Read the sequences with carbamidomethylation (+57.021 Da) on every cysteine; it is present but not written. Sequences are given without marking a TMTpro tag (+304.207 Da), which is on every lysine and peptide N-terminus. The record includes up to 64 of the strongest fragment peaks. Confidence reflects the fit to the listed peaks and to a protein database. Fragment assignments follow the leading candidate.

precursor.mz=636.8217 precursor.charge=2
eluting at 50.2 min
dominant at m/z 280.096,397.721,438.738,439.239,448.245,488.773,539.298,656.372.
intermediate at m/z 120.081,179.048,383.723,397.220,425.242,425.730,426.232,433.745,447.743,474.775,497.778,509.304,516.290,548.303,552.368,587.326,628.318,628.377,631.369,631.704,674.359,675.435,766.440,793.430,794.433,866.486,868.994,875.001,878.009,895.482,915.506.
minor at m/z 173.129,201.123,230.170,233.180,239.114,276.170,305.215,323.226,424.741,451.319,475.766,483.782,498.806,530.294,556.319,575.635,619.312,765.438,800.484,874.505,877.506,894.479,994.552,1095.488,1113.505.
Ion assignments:
120.081 → imm(F)
179.048 → y1
280.096 → y2
305.215 → intact tag
397.220 → b4++
438.738 → b5-H2O++
447.743 → b5++
509.304 → b2
628.377 → a3
656.372 → b3
765.438 → a4
793.430 → b4
866.486 → a5
894.479 → b5
Candidates:
1. FGFHTVTC (confident, 98%)
Molecular formula: C52[13C]7H86N12[15N]2O15S
Precursor error: -0.4 ppm
Backbone bonds with an ion: 6 of 7
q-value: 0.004
Species: Mus musculus
Neutral mass: 1271.629 Da

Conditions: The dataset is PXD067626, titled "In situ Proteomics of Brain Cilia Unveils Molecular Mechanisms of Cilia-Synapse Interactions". The sample comes from Mus musculus. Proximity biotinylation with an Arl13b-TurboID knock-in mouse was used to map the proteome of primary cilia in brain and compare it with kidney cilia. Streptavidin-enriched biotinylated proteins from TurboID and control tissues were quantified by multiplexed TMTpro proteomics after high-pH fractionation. Sample conditions: extract: streptavidin-enriched biotinylated proteins; fraction: fraction 9. The digest was prepared with trypsin. Fragmentation used: HCD.